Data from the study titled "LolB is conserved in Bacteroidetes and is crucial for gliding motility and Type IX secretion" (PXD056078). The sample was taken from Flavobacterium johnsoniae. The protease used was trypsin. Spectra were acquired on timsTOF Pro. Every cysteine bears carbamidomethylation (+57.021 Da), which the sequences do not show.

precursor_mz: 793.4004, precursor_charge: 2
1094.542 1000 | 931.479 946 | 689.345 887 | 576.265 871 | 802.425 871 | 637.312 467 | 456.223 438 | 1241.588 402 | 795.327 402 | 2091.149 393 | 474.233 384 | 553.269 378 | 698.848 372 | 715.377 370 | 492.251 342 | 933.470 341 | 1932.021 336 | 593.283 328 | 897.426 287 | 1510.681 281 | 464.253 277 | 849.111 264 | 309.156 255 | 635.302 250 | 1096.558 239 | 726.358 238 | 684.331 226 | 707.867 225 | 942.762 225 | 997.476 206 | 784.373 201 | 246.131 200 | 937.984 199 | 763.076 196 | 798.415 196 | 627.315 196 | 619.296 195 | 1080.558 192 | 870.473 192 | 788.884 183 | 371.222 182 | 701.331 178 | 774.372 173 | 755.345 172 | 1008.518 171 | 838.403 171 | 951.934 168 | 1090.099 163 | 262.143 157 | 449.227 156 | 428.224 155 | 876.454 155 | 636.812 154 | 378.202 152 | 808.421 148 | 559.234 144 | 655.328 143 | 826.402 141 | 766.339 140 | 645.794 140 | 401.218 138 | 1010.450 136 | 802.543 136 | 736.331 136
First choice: ATTAFYEILN(deam)GEQK (40%); else ATTAFYEILNGEQ(deam)K (30%); else something else (30%)
These differ only in where the modification sits.
What each peak is for the leading candidate: 464.253 [a5], 474.233 [b5-H2O], 492.251 [b5], 553.269 [int. FYEI], 559.234 [y5-NH3], 576.265 [y5], 689.345 [y6], 698.848 [y12-NH3^2+], 766.339 [b7-H2O], 784.373 [precursor-H2O^2+], 802.425 [y7], 897.426 [b8], 931.479 [y8], 1094.542 [y9], 1241.588 [y10]